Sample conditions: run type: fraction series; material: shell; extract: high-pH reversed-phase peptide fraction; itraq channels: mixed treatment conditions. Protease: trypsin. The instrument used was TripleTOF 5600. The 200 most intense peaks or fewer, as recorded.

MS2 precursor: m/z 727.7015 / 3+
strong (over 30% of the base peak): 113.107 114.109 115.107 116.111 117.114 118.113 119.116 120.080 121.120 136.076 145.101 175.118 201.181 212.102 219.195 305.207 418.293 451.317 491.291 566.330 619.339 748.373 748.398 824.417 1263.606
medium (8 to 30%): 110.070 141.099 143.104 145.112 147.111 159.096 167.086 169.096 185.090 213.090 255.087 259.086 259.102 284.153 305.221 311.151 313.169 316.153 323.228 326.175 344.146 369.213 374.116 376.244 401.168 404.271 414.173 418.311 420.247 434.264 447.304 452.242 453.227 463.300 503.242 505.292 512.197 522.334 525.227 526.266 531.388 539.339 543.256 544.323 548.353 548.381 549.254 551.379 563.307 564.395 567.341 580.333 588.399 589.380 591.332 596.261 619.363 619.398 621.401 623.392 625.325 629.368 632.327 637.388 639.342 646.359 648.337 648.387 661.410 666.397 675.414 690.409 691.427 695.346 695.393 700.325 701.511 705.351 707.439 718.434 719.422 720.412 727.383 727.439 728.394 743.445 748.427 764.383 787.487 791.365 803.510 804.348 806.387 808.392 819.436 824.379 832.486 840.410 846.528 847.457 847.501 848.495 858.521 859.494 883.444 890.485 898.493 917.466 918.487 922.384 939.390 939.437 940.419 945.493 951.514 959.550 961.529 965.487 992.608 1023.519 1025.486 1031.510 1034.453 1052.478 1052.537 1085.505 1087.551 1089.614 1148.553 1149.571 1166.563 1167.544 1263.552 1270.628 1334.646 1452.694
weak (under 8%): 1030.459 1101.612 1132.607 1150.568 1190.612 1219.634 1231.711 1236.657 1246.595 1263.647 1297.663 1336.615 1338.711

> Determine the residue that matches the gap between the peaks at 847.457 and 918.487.
Gap of 71.030 observed, consistent with residue mass 71.037 for alanine (A).

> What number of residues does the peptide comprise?
15 amino acid residues.

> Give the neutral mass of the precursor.
It comes to 2180.083 Da, via (m/z − 1.00728) × 3.

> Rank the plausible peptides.
1. [+304.2054]-WQEVAPNIDEELFMR - very strong, 99%

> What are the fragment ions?
175.118  y1
453.227  y3
695.346  y5
939.437  y7
1166.563  y9
1263.606  y10
1334.646  y11
491.291  b1
619.339  b2
748.398  b3
847.457  b4
918.487  b5
806.387  y6-18
922.384  y7-17
1148.553  y9-18
1246.595  y10-17
463.300  a1
720.412  a3
113.107  tag reporter
114.109  tag reporter
115.107  tag reporter
116.111  tag reporter
117.114  tag reporter
118.113  tag reporter
119.116  tag reporter
121.120  tag reporter